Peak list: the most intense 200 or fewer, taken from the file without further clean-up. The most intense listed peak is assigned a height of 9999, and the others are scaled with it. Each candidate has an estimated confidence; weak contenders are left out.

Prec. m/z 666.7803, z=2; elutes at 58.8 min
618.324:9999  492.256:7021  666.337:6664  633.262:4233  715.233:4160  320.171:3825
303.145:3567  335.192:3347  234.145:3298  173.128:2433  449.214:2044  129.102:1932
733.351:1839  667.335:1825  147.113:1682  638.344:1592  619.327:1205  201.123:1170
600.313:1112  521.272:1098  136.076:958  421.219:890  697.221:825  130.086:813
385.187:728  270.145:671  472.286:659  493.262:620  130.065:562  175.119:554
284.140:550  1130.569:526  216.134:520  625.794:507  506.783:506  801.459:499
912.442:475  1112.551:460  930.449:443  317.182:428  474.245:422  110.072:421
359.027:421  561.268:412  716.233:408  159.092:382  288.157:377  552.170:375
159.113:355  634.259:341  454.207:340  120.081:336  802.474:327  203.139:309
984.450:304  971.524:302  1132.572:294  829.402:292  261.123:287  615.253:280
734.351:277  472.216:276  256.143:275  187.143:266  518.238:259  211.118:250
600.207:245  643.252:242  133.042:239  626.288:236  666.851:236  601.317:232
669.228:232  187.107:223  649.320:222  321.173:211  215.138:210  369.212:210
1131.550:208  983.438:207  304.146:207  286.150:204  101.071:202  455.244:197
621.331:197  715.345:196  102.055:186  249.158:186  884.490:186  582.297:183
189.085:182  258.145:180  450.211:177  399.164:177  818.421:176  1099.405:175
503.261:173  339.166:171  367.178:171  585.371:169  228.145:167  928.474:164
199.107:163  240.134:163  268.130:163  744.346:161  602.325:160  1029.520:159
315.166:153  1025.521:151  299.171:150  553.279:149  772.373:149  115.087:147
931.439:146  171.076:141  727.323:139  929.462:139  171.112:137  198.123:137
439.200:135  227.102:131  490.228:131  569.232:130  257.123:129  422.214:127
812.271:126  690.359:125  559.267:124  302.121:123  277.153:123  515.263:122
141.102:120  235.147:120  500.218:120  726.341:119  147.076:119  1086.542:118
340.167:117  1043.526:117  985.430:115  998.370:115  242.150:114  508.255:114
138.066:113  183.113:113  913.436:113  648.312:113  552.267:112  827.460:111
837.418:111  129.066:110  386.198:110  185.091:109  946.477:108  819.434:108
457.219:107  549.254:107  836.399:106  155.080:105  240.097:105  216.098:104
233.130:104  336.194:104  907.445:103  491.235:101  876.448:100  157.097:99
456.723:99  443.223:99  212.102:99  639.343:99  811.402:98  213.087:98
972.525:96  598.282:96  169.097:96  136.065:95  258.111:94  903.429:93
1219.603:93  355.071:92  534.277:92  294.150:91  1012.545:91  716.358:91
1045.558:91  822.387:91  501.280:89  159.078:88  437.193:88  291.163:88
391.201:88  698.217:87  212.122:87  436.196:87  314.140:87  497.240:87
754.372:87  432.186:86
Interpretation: YREC[+47.9847]DPWTSK
Probability correct: 90%
Lower-ranked matches: -
Modified residues: trioxidation on C4
Molecular formula: C56H81N15O21S
Precursor error: +0.6 ppm
Protein: Sodium-coupled monocarboxylate transporter 1 (Slc5a8, Q8BYF6)
Position in protein: 305-314
Protein's organism: Mus musculus
Observed mass: 1331.546 Da
Order taken from the database: Y1-R2
Ions assigned:
- y5, 618.324
- b5, 715.233
- b2, 320.171
- b2-NH3, 303.145
- y3, 335.192
- y2, 234.145
- b3, 449.214
- y1-H2O, 129.102
- y6, 733.351
- y1, 147.113
- y5 13C, 619.327
- y5-H2O, 600.313
- y4, 521.272
- imm(Y), 136.076
- a3, 421.219
- b5-H2O, 697.221
- y1-NH3, 130.086
- internal-PWT, 385.187
- internal-PW, 284.140
- y2-H2O, 216.134
- y3-H2O, 317.182
- b5 13C, 716.233
- imm(W), 159.092
- internal-REC[+47.9847]D, 552.170
- y6 13C, 734.351
- internal-PWTS, 472.216
- internal-PW-CO, 256.143
- b4, 600.207
- y5-H2O 13C, 601.317
- b2 13C, 321.173
- b2-NH3 13C, 304.146
- internal-RE, 286.150
- y6-H2O, 715.345
- imm(E), 102.055
- internal-TS, 189.085
- internal-DPW, 399.164
- b8, 1099.405
- y4-H2O, 503.261
- y6++, 367.178
- y5-H2O 13C2, 602.325
- internal-TS-H2O, 171.076
- y2 13C, 235.147
- b7, 998.370
- internal-DP-CO, 185.091
- y3 13C, 336.194
- internal-DP, 213.087
- b3-NH3, 432.186

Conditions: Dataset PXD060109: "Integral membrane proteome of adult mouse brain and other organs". The sample was obtained from Mus musculus. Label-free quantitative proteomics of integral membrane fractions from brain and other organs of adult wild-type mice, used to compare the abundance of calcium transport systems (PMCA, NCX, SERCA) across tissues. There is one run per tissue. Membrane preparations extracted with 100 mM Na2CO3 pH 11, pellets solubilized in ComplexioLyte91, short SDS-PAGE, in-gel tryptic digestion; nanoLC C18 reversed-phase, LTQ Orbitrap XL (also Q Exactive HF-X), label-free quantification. Sample details: genotype: wild type; material: kidney; extract: integral membrane fraction (carbonate-extracted); time: adult. Protein cleavage by trypsin.